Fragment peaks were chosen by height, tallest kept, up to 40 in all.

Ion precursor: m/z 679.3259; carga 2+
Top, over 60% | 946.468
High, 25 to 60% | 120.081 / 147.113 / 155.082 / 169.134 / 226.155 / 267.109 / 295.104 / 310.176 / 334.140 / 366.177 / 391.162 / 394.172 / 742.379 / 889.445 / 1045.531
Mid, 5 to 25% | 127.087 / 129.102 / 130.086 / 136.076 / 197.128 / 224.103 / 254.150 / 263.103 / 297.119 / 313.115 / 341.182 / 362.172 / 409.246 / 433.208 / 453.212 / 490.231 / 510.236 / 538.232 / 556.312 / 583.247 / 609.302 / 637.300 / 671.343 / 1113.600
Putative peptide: [Carbamyl]-DGPVGFADFVYK
Reliability: 99%
Modifications: carbamylation on the N-terminus
Elemental formula: C64H88N14O19
Monoisotopic mass: 1356.6350 Da
Precursor error: +1.6 ppm
Share of listed intensity explained: 73%
Protein: Exportin-T (XPOT, O43592)
Location: 860-871
Precursor neutral mass: 1356.637 Da
Residues whose order the peaks leave open: D1-P3
Ion assignments: 946.468 -> y8+ | 169.134 -> internal-PV-CO | 310.176 -> y2+ | 155.082 -> internal-GP | 742.379 -> y6+ | 334.140 -> internal-FAD | 120.081 -> imm F | 147.113 -> y1+ | 295.104 -> b3-H2O+ | 1045.531 -> y9+ | 394.172 -> b4-H2O+ | 391.162 -> internal-GFAD | 889.445 -> y7+ | 556.312 -> y4+ | 313.115 -> b3+ | 409.246 -> y3+ | 671.343 -> y5+ | 129.102 -> y1-H2O+ | 127.087 -> internal-GP-CO | 136.076 -> imm Y | 254.150 -> internal-GPV | 263.103 -> internal-DF | 433.208 -> internal-ADFV | 362.172 -> internal-DFV | 130.086 -> y1-NH3+ | 197.128 -> internal-PV

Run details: Origin (species): Homo sapiens. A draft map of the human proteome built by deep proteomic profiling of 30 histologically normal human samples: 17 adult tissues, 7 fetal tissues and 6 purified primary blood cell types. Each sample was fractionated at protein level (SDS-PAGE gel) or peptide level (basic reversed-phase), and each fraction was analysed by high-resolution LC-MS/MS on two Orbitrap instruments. Conditions of this sample: clinical group: histologically normal; time: adult; material: monocytes; extract: basic reversed-phase peptide fractionation; method: basic reversed-phase fractionation, LTQ Orbitrap Elite; fraction: 15. For digestion, trypsin was used. Fragmentation method: HCD.